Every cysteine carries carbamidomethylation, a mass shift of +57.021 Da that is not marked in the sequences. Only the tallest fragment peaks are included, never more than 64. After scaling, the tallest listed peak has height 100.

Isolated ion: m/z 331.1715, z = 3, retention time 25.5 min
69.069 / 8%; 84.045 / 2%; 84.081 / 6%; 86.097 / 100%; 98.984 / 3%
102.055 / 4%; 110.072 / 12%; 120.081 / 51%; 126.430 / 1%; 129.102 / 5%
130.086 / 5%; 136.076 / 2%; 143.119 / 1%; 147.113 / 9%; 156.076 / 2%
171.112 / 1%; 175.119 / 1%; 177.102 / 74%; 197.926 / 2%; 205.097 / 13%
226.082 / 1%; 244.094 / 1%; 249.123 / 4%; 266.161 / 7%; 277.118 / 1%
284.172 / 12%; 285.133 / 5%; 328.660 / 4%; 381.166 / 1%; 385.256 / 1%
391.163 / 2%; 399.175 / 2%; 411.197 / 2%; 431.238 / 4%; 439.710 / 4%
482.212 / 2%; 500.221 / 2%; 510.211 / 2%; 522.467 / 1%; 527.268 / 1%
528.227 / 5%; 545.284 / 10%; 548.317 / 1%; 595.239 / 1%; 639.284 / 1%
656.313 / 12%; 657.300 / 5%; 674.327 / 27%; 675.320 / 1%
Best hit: IGFENFHK [0.99]
Modifications: none
Elemental formula: C47H66N12O12
Calculated monoisotopic mass: 990.4923 Da
Mass error: +0.4 ppm
Bond coverage: 7 of 7
Protein match: Glucose-6-phosphate isomerase (SMACR_00816, A0A8S9A3C7)
Residues: 300-307
Precursor neutral mass: 990.493 Da
Peptide ends: one end was not made by the enzyme
Order not shown by the fragments: none
Fragment annotation:
69.069 / 8% <?>; 84.045 / 2% <imm(E-18)>; 84.081 / 6% <imm(K-17)>; 86.097 / 100% <imm(L/I)>; 98.984 / 3% <?>
102.055 / 4% <imm(E)>; 110.072 / 12% <imm(H)>; 120.081 / 51% <imm(F)>; 126.430 / 1% <?>; 129.102 / 5% <y1-18>
130.086 / 5% <y1-17>; 136.076 / 2% <?>; 143.119 / 1% <a2>; 147.113 / 9% <y1>; 156.076 / 2% <?>
171.112 / 1% <b2>; 175.119 / 1% <?>; 177.102 / 74% <internal GF-28>; 197.926 / 2% <?>; 205.097 / 13% <internal GF>
226.082 / 1% <internal EN-18>; 244.094 / 1% <internal EN>; 249.123 / 4% <internal FE-28>; 266.161 / 7% <y2-18>; 277.118 / 1% <internal FE>
284.172 / 12% <y2>; 285.133 / 5% <internal FH>; 328.660 / 4% <y5-18(2+)>; 381.166 / 1% <?>; 385.256 / 1% <?>
391.163 / 2% <internal FEN>; 399.175 / 2% <internal NFH>; 411.197 / 2% <y6(2+)>; 431.238 / 4% <y3>; 439.710 / 4% <y7(2+)>
482.212 / 2% <?>; 500.221 / 2% <?>; 510.211 / 2% <?>; 522.467 / 1% <?>; 527.268 / 1% <y4-18>
528.227 / 5% <?>; 545.284 / 10% <y4>; 548.317 / 1% <?>; 595.239 / 1% <?>; 639.284 / 1% <?>
656.313 / 12% <y5-18>; 657.300 / 5% <y5-17>; 674.327 / 27% <y5>; 675.320 / 1% <?>

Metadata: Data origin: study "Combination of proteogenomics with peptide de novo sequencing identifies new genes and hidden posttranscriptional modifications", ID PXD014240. The sample was prepared from Sordaria macrospora. Sample conditions: strain: R19027 (wild type); genotype: wild type; genome: PRJNA391581; material: mycelium; time: 7 days; medium: BMM liquid medium; method: trypsin digestion, pH 8. The peptides come from proteins digested with trypsin.